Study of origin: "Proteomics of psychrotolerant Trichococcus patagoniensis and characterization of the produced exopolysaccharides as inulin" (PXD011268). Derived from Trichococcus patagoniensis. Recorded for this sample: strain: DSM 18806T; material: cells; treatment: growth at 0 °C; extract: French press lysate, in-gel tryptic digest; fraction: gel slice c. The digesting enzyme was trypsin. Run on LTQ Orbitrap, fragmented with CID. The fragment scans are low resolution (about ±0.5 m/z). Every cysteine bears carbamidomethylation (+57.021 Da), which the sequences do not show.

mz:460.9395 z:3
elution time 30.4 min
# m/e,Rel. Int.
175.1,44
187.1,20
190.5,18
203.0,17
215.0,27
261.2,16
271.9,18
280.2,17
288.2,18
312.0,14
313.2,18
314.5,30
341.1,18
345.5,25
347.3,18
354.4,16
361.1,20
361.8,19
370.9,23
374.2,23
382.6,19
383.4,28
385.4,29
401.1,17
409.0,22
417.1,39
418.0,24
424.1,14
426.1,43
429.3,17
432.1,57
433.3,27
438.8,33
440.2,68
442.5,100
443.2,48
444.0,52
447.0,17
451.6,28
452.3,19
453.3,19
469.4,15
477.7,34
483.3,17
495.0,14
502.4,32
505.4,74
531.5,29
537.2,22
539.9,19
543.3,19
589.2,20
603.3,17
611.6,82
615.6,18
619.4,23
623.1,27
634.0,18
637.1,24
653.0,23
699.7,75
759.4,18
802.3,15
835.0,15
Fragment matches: 175.1 [y1]; 374.2 [y3]; 502.4 [y4]; 440.2 [b9++]; 539.9 [b11++]
Top candidate: SAVLPANIIQAQR
Assignment confidence: 90%
Formula: C60H105N19O18; Calculated mass: 1379.7885 Da; Cleavages seen: 4 of 12; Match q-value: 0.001; Protein: 6-phosphogluconate dehydrogenase, decarboxylating (C8U37_10721, A0A2T5ILF1); Position in protein: 436-448; Protein's organism: Trichococcus patagoniensis; Precursor neutral mass: 1379.797 Da